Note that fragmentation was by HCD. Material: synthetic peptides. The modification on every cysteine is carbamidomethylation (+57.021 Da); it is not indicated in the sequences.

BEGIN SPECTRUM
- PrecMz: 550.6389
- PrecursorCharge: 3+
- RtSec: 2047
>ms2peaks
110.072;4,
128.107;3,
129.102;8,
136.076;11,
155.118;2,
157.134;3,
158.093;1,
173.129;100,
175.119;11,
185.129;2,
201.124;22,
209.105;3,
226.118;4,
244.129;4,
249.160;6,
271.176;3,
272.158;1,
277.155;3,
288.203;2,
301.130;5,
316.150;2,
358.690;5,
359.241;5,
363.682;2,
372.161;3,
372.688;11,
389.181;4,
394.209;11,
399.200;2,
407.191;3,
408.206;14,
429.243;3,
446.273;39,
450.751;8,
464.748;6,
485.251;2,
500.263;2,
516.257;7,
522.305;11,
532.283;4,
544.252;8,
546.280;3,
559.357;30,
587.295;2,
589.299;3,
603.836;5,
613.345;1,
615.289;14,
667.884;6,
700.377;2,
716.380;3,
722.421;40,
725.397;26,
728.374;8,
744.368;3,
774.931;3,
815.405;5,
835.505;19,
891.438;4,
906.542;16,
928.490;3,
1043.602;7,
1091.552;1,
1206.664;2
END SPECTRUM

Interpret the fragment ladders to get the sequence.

The precursor has m/z 550.6389 and charge 3+, which gives a neutral mass of 1648.895 Da.

In the y series, reading runs from the C-terminus and begins at water plus a proton (19.018):
y1 175.119: +156.101 = R
y2 288.203: +113.084 = L/I
y3 359.241: +71.038 = A
y4 446.273: +87.032 = S
y5 559.357: +113.084 = L/I
y6 722.421: +163.064 = Y
y7 835.505: +113.084 = L/I
y8 906.542: +71.037 = A
y9 1043.602: +137.060 = H
y10 1206.664: +163.062 = Y
Beyond the last y ion, up to the whole peptide (MH+): 443.24 = a gap (residues unknown)

b series, reading in from the N-terminus, initial value a proton (1.007):
b2 201.124: +200.117 = a gap that may be L/I + S, or T + V (this step gives no order)
b3 316.150: +115.026 = D
b 744.368: +428.218 = a gap (residues unknown)
b 815.405: +71.037 = A
b 928.490: +113.085 = L/I
b 1091.552: +163.062 = Y

b 316.150 plus y 1206.664 differs from the neutral mass plus two protons by 128.10 = K

From these steps alone: (200.117 Da)DKYHALYLSALR. Any L could be I.

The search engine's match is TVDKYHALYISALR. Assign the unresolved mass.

The gap of 200.117 is TV, calculated 200.116.
Calculated mass 1648.894 Da; observed 1648.895 Da.

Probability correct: 99%
Fragment matches:
ion	m/z
immonium H	110.072
immonium Y	136.076
internal AL-CO	157.134
y1-NH3	158.093
a2	173.129
y1	175.119
internal AL	185.129
b2	201.124
internal HA	209.105
internal DK	244.129
internal LY-CO	249.160
y2-NH3	271.176
internal LY	277.155
y2	288.203
internal YH	301.130
b3	316.150
y3	359.241
b6-H2O++	363.682
b6++	372.688
b7-H2O++	399.200
internal DKY	407.191
b7++	408.206
y4-NH3	429.243
y4	446.273
b8++	464.748
internal YHAL	485.251
internal KYHA	500.263
y9++	522.305
internal DKYH	544.252
b9++	546.280
y5	559.357
b5-H2O	589.299
y10++	603.836
y11++	667.884
y6	722.421
y12++	725.397
b6	744.368
y13++	774.931
b7	815.405
y7	835.505
y8	906.542
b8	928.490
y9	1043.602
b9	1091.552
y10	1206.664